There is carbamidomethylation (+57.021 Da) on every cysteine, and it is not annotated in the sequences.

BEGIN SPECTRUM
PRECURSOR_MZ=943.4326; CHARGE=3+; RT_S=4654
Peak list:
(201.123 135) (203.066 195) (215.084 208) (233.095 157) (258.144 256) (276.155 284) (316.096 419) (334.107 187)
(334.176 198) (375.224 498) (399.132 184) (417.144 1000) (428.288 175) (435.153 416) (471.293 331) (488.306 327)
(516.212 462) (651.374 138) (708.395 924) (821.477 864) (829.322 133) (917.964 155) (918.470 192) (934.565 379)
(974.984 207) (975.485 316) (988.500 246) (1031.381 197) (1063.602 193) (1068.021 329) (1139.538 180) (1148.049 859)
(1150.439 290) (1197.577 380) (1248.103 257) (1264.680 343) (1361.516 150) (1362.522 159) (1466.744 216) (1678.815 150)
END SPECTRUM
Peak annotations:
ion	m/z
y2 +EK	276.155
y3 +V	375.224
y4 +I	488.306
y5 +Y	651.374
y6 +G	708.395
y7 +I	821.477
y8 +I	934.565
y9 +E	1063.602
y12 +GGS	1264.680
y14 +SD	1466.744
y16 +PD	1678.815
y17^2+ +R	917.964
y18^2+ +N	974.984
y19^2+ +W	1068.021
y20^2+ +C	1148.049
y21^2+ +V	1197.577
y22^2+ +T	1248.103
b2 +DS	203.066
b3 +M	334.107
b4 +T	435.153
y2-H2O	258.144
y20-NH3^2+	1139.538
b3-H2O	316.096
b4-H2O	417.144
b5-H2O	516.212
internal TV	201.123
internal MT-H2O	215.084
internal MT	233.095
internal IGY	334.176
y17^2+ isotope	918.470
y18^2+ isotope	975.485
Peptide call: DSMTVCWNRPDSDGGSEIIGYIVEK (0.99)
Modified residues: only the fixed ones; Chemical formula: C120H186N32O43S2; Theoretical neutral mass: 2827.2793 Da; Bonds covered: 18 of 24; Species: Mus musculus; Observed mass: 2827.276 Da

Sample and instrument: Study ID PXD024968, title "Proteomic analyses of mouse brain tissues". The sample was prepared from Mus musculus. Peptides were produced with trypsin as the protease. Spectra were acquired by HCD fragmentation; the instrument was Q Exactive HF.